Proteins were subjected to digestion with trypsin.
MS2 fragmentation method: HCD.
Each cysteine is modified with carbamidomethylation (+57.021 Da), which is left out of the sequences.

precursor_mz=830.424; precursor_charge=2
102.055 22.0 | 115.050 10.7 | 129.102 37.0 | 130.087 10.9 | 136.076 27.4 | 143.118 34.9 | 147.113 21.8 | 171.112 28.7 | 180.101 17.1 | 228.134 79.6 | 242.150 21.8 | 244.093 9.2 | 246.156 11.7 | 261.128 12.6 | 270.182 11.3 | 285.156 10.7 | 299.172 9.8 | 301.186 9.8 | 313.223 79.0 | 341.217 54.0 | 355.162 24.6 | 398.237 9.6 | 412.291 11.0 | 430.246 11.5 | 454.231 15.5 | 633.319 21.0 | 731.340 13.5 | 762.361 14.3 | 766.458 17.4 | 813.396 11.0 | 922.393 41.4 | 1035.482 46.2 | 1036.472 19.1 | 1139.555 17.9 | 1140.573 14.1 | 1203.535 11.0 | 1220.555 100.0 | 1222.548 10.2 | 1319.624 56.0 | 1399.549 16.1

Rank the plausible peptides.
VAGIVGQLCEGSENVK (very strong)

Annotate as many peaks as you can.
102.055: imm(E) | 129.102: y1-H2O | 130.087: y1-NH3 | 143.118: a2 | 147.113: y1 | 171.112: b2 | 228.134: b3 | 242.150: internal QL | 244.093: internal EN | 270.182: internal GIV | 285.156: internal VGQ | 299.172: internal GQL | 313.223: a4 | 341.217: b4 | 398.237: internal IVGQ | 633.319: y6 | 762.361: y7 | 922.393: y8 | 1035.482: y9 | 1203.535: y11-NH3 | 1220.555: y11 | 1319.624: y12